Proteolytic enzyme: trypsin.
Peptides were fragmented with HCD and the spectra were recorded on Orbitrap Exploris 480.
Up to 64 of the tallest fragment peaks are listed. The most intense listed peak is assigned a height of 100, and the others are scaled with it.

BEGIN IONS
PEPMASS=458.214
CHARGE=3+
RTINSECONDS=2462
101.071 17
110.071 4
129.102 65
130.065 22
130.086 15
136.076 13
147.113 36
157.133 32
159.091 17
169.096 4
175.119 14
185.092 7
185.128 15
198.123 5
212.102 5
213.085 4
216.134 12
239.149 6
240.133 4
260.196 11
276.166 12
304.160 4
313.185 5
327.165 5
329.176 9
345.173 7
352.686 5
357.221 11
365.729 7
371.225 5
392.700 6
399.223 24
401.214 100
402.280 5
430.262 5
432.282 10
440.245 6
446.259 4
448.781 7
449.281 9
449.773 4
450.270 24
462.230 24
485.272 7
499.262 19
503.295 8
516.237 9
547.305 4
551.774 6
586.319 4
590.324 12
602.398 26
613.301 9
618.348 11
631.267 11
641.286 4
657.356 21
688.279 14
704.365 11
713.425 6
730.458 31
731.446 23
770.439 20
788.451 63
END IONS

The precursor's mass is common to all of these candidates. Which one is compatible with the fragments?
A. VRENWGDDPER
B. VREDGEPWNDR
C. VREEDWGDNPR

Chosen: A (VRENWGDDPER). The matched b and y ions number 7 for A, 1 for B and 1 for C.

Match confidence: confident, 99%
Fragment matches:
ion	m/z
y3	401.214
b4	499.262
W immonium	159.091
y6	688.279
y1	175.119
a3	357.221
y5	631.267
y4	516.237
b2-NH3	239.149
y2	304.160
Likely also present: KGLADTALK [z=2] - y1 147.113, y2 260.196, y4 432.282, b5 485.272, y5 547.305, b6 586.319, y6 618.348, b7 657.356, b8 770.439, y8 788.451